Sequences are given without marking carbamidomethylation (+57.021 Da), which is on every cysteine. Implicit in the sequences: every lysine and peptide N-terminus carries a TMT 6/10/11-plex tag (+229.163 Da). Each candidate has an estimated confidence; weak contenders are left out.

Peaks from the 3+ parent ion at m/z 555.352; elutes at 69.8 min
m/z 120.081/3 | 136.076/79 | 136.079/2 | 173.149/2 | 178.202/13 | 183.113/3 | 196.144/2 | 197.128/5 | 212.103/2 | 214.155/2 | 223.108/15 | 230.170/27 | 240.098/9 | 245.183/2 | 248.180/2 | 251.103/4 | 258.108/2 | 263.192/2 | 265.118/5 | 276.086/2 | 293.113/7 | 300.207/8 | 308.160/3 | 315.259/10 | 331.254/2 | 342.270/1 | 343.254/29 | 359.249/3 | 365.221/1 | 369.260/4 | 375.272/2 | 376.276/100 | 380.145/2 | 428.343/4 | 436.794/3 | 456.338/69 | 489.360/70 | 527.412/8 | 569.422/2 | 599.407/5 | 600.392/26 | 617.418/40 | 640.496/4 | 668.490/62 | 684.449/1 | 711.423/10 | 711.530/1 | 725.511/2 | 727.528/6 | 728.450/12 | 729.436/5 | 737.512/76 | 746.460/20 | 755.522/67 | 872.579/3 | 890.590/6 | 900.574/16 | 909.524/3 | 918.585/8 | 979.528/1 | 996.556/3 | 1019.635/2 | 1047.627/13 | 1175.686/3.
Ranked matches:
1) ILVLSYEQLK 0.99
Modified residues: only the fixed ones
Chemical formula: C73[13C]8H136N14[15N]2O20
Backbone bonds with an ion: 8 of 9
Protein: Sulfotransferase 2A8 (Sult2a8, Q8BGL3)
Taxon: Mus musculus
Observed mass: 1663.034 Da
Cleavage: one end was not made by the enzyme
Matched peaks: 136.076 (immonium Y); 223.108 (int SY-CO); 230.170 (cleaved tag); 240.098 (int EQ-H2O); 245.183 (y2++); 251.103 (int SY); 258.108 (int EQ); 265.118 (int YE-CO); 293.113 (int YE); 315.259 (a1); 343.254 (b1); 359.249 (y1-NH3); 365.221 (y4-NH3++); 376.276 (y1); 380.145 (int SYE); 428.343 (a2); 456.338 (b2); 489.360 (y2); 527.412 (a3); 599.407 (y3-H2O); 600.392 (y3-NH3); 617.418 (y3); 640.496 (a4); 668.490 (b4); 727.528 (a5); 728.450 (y4-H2O); 729.436 (y4-NH3); 737.512 (b5-H2O); 746.460 (y4); 755.522 (b5); 890.590 (a6); 900.574 (b6-H2O); 909.524 (y5); 918.585 (b6); 979.528 (y6-NH3); 996.556 (y6); 1019.635 (a7); 1047.627 (b7); 1175.686 (b8)

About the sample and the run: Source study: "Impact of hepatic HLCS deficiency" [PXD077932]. The biological source of the sample is Mus musculus. The sample: run type: fraction series; material: liver; genotype: Hlcs floxed; time: 24 h fasted; tmt mix: eGFP-injected control and iCre-injected Hlcs liver knockout; fraction: 24. The peptides result from digestion with trypsin. The mass spectrometer used was Orbitrap Fusion Lumos, with HCD as the fragmentation method.